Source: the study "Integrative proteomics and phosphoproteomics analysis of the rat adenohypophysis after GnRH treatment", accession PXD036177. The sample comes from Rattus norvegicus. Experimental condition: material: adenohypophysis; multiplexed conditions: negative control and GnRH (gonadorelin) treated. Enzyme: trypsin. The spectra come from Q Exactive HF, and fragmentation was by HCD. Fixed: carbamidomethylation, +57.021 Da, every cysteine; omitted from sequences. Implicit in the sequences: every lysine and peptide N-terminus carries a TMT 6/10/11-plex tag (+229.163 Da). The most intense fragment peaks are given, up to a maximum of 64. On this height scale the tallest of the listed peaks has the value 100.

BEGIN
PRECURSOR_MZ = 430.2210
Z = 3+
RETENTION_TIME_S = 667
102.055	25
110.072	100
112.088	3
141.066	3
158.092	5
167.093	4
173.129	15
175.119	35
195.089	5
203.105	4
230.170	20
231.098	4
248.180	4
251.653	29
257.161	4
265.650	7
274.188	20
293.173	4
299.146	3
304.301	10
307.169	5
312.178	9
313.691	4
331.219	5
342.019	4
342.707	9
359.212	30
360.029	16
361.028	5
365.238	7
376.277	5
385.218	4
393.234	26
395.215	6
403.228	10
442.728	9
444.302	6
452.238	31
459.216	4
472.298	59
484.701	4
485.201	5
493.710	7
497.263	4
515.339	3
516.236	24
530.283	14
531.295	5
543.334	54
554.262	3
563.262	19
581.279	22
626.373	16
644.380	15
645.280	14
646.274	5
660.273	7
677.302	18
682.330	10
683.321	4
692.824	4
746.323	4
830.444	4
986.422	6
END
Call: ELATEGM(ox)HR [fairly high, 90%]
Modified residues: oxidation on M7
Molecular formula: C50[13C]4H90N15[15N]O18S
Calculated mass: 1287.6444 Da
Precursor mass error: -2.5 ppm
Share of listed intensity explained: 61%
Bonds covered: 8 of 8
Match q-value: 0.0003
Protein match: Leucine--tRNA ligase, cytoplasmic (Lars1, Q5PPJ6)
Stretches of unproven order: none
Peaks accounted for:
E immonium 102.055
H immonium 110.072
R-NH3 immonium 112.088
y1-NH3 158.092
y1 175.119
whole tag 230.170
internal TE 231.098
y2 312.178
a1 331.219
b1 359.212
y3-CH4SO 395.215
a2 444.302
y4-CH4SO 452.238
y3 459.216
b2 472.298
a3 515.339
y4 516.236
b3 543.334
y5-CH4SO 581.279
b4-H2O 626.373
b4 644.380
y5 645.280
y6-CH4SO 682.330
y6 746.323
b6 830.444